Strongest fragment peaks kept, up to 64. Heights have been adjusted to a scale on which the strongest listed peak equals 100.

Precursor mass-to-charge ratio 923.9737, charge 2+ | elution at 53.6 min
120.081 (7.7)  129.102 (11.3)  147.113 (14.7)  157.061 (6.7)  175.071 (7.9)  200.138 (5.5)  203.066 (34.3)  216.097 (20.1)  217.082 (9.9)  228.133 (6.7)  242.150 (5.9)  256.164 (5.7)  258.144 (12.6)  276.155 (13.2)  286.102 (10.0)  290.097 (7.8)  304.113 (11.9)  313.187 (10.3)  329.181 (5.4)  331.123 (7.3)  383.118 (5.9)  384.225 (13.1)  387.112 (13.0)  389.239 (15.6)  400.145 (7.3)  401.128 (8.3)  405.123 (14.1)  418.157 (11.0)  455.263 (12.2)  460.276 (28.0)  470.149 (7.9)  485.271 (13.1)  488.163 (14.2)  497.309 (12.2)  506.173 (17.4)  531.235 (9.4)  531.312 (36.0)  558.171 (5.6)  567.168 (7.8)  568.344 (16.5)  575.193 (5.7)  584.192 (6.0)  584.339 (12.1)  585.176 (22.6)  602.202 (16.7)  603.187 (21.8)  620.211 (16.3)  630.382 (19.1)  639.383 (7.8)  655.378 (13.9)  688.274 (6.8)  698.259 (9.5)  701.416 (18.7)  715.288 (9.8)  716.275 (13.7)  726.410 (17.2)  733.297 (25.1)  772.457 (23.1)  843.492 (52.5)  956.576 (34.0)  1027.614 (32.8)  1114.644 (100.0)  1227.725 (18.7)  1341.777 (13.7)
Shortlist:
#1 SDSDTNISAIAAAVAAIEK	high
Modifications: none; Formula: C77H131N21O31; Calculated monoisotopic mass: 1845.9320 Da; Precursor error: +0.5 ppm; Backbone bonds with an ion: 17 of 18; Protein: Uncharacterized protein (PCOR1329_LOCUS36283, A0ABN9T7B2); Residues: 137-155; Precursor neutral mass: 1845.933 Da; Residues whose order the peaks leave open: S1-D2
Peaks accounted for: 129.102 y1-H2O, 147.113 y1, 175.071 a2, 200.138 internal NI-CO, 203.066 b2, 216.097 internal TN, 217.082 internal DT, 228.133 internal NI, 242.150 internal AAV, 256.164 internal AIA, 258.144 y2-H2O, 276.155 y2, 286.102 internal SDT-H2O, 290.097 b3, 304.113 internal SDT, 313.187 internal AAAV, 329.181 internal TNI, 331.123 internal DTN, 387.112 b4-H2O, 389.239 y3, 405.123 b4, 418.157 internal SDTN, 460.276 y4, 488.163 b5-H2O, 506.173 b5, 531.312 y5, 602.202 b6-H2O, 603.187 b6-NH3, 620.211 b6, 630.382 y6, 701.416 y7, 715.288 b7-H2O, 716.275 b7-NH3, 733.297 b7, 772.457 y8, 843.492 y9, 956.576 y10, 1027.614 y11, 1114.644 y12, 1227.725 y13, 1341.777 y14

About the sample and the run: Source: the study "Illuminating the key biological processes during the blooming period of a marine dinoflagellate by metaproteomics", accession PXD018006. The sample was obtained from Prorocentrum donghaiense. Experimental condition: material: cells (field phytoplankton); setting: coastal sea, dinoflagellate bloom area; extract: tryptic peptides, high-pH reversed-phase fraction. The peptides come from proteins digested with trypsin. Spectra from Q Exactive HF, fragmentation method HCD.